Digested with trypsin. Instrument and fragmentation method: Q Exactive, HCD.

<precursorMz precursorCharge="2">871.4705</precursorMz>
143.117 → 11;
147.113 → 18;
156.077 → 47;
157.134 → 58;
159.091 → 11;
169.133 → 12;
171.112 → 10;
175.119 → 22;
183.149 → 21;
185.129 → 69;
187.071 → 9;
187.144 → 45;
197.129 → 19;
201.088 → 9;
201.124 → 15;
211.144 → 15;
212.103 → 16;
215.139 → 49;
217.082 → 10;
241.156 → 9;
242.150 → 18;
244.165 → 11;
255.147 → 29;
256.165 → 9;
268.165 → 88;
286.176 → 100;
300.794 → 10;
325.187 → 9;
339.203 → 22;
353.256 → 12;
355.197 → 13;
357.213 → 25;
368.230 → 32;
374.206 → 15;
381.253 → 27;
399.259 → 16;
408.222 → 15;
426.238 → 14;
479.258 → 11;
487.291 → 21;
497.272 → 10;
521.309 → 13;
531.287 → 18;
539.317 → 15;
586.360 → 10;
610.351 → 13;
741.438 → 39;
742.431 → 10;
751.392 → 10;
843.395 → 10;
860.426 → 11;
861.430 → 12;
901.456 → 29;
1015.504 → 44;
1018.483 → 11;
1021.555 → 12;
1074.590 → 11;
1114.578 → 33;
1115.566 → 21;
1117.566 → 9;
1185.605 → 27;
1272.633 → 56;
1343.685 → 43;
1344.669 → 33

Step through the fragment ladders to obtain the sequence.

The 2+ precursor ion, m/z 871.4705, has neutral mass 1740.926 Da.

y ladder, read from the C-terminal end, beginning with water plus a proton (19.018):
y1 156.077: +137.059 = H
y2 255.147: +99.070 = V
y3 368.230: +113.083 = L/I
y4 531.287: +163.057 = Y
y6 741.438: +210.151 = a gap (could be L/I + P, in either order)
y7 901.456: +160.018 = C(+57.02)
y8 1015.504: +114.048 = N
y9 1114.578: +99.074 = V
y10 1185.605: +71.027 = A
y11 1272.633: +87.028 = S
y12 1343.685: +71.052 = A
From the last y ion up to MH+: 398.25 = an unassigned stretch

b series read N-terminus first; origin at a proton (1.007):
b2 185.129: +184.122 = a gap (could be A + L/I, in either order)
b3 286.176: +101.047 = T
b4 399.259: +113.083 = L/I

These steps get as far as (184.122 Da)TLASAVNC(+57.02)(210.151 Da)YLVH, leaving the gaps open. Any L could be I.

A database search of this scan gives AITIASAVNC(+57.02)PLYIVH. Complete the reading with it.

AI accounts for the 184.122 gap (calc. 184.121).
PL accounts for the 210.151 gap (calc. 210.137).
Its calculated mass is 1740.923 Da, and the precursor gives 1740.926.

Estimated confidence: 99%
Interpreted peaks: 143.117 internal-AV-CO | 156.077 y(1)+ | 157.134 a(2)+ | 171.112 internal-AV | 183.149 internal-PL-CO | 185.129 b(2)+ | 187.144 internal-IT-CO | 197.129 internal-IT-H2O | 211.144 internal-PL | 215.139 internal-IT | 255.147 y(2)+ | 268.165 b(3)-H2O+ | 286.176 b(3)+ | 368.230 y(3)+ | 374.206 internal-PLY | 381.253 b(4)-H2O+ | 399.259 b(4)+ | 487.291 internal-PLYI | 531.287 y(4)+ | 539.317 b(6)-H2O+ | 586.360 internal-PLYIV | 610.351 b(7)-H2O+ | 741.438 y(6)+ | 901.456 y(7)+ | 1015.504 y(8)+ | 1114.578 y(9)+ | 1185.605 y(10)+ | 1272.633 y(11)+ | 1343.685 y(12)+